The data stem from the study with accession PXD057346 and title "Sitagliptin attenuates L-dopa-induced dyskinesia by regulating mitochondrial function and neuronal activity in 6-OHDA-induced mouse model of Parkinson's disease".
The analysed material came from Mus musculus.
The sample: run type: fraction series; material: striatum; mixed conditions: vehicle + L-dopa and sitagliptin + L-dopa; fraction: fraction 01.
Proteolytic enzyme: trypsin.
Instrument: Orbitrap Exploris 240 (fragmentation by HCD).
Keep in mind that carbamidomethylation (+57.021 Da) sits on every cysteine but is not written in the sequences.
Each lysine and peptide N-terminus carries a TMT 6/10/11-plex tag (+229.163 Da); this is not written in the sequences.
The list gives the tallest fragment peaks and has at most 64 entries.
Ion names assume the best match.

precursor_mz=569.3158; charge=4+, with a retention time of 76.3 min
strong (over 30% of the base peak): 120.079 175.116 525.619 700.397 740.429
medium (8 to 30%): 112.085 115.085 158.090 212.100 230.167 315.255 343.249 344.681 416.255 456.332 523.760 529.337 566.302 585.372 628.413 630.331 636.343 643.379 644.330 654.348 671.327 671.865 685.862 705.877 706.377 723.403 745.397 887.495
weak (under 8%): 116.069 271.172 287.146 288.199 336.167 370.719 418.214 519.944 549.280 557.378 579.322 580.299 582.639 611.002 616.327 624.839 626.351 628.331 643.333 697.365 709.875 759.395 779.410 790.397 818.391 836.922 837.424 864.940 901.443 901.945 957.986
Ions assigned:
- imm(R-NH3), 112.085
- imm(F), 120.079
- y1-NH3, 158.090
- y1, 175.116
- internal PN, 212.100
- cleaved tag, 230.167
- y2-NH3, 271.172
- y2, 288.199
- a1, 315.255
- b1, 343.249
- y6^2, 370.719
- y3, 416.255
- internal FRN, 418.214
- b2, 456.332
- y12^3, 525.619
- y4, 529.337
- a3, 557.378
- y9^2, 579.322
- b12^3, 582.639
- b3, 585.372
- b8^2, 616.327
- y5-NH3, 626.351
- y10^2, 636.343
- y5, 643.379
- b9-NH3^2, 685.862
- b4, 700.397
- y11-NH3^2, 705.877
- y11-NH3^2 M+1, 706.377
- y6-NH3, 723.403
- y6, 740.429
- b10-NH3^2, 759.395
- y12-NH3^2, 779.410
- y13-NH3^2, 836.922
- y13-NH3^2 M+1, 837.424
- b12-NH3^2, 864.940
- y7, 887.495
- y14-NH3^2, 901.443
- y14-NH3^2 M+1, 901.945
- y15-NH3^2, 957.986
Proposed peptide: LLEDFRNNRFPNLQLR
P(correct): 0.99
Modified residues: only the fixed ones | Chemical formula: C99[13C]4H165N30[15N]O27 | Share of listed intensity explained: 78% | Bond coverage: 14 of 15 | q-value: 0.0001 | Taxon: Mus musculus | Precursor neutral mass: 2273.234 Da | Order not fixed by the main ion series: F5-R6